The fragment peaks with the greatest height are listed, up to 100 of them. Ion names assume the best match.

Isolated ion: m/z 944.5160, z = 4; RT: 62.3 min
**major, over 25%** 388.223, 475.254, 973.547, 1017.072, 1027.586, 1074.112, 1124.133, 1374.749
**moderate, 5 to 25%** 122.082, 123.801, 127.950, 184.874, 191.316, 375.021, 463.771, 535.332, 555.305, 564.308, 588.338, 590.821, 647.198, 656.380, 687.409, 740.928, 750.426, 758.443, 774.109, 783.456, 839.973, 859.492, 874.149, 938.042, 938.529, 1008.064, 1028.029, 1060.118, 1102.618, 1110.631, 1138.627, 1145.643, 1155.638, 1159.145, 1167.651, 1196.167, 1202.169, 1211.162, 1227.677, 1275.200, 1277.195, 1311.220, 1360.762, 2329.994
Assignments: y4 388.223, y5 475.254, b10-H2O^2 555.305, b10^2 564.308, y6 588.338, b11-H2O^2 590.821, b6 656.380, y7 687.409, y8 758.443, b15^2 839.973, y9 859.492, b25^3 874.149, b17^2 938.042, b18^2 973.547, b19-H2O^2 1008.064, b19^2 1017.072, y11 1027.586, b21^2 1124.133, y12-NH3 1138.627, y12 1155.638, b22-NH3^2 1159.145, b22^2 1167.651, b23-H2O^2 1202.169, b23^2 1211.162, b24^2 1275.200, b26^2 1374.749
Peptide: RSDALLEQLTAPLRNPVASLTSSQAQPATAVLSPGSK (0.99)
Mods: none | Formula: C162H276N48O55 | Matched intensity: 64% | Cleavages seen: 18 of 36 | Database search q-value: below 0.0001 | From protein: Protein purity of essence (LOC113494523, A0A7E5VK81) | Location: 194-230 | Neutral mass: 3774.035 Da

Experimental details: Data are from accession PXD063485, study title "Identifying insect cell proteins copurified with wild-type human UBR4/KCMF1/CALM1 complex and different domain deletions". Sample from Trichoplusia ni. Conditions of this sample: strain: High Five cells; material: purified recombinant human UBR4/KCMF1/CALM1 complex with copurified insect proteins; extract: HisTrap affinity and size-exclusion purification. Digestion: trypsin. Fragmentation: HCD; instrument: Orbitrap Exploris 480.